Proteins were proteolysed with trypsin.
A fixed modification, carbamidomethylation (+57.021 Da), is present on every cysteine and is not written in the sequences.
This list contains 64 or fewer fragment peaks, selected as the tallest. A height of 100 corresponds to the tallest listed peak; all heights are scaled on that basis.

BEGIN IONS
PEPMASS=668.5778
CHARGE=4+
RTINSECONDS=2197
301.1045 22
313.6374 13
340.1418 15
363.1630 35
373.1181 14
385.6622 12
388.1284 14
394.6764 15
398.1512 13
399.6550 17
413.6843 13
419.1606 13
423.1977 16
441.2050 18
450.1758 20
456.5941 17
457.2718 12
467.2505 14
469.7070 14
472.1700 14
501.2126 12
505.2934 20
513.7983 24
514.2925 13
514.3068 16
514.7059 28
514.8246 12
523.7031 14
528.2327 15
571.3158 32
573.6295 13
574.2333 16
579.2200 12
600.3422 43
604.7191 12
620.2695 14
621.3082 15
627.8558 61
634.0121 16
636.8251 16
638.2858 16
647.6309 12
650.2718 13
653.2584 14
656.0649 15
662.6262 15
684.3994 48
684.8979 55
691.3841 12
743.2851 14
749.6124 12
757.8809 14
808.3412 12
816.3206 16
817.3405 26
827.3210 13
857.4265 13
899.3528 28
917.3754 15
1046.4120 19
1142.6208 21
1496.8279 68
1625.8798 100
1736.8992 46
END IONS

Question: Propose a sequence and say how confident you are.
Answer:
1) TTTHSQCTEEELLDQGIKPNTIR: almost certain

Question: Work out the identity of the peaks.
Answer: 399.66 [b(7)-H2O(2+)]; 423.20 [b(4)-H2O]; 441.21 [b(4)]; 501.21 [EEEL internal]; 505.29 [y(9)-NH3(2+)]; 513.80 [y(9)(2+)]; 514.71 [b(9)-H2O(2+)]; 523.70 [b(9)(2+)]; 528.23 [b(5)]; 571.32 [y(10)(2+)]; 579.22 [b(10)-H2O(2+)]; 600.34 [y(5)]; 627.86 [y(11)(2+)]; 638.29 [b(6)-H2O]; 684.40 [y(12)(2+)]; 684.90 [y(12)(2+)+i]; 816.32 [b(7)]; 899.35 [b(8)-H2O]; 917.38 [b(8)]; 1046.41 [b(9)]; 1496.83 [y(13)]; 1625.88 [y(14)]; 1736.90 [y(15)-H2O]

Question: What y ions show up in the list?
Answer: y5, y9, y10, y11, y12, y13 and y14.

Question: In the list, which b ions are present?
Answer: b4, b5, b7, b8 and b9.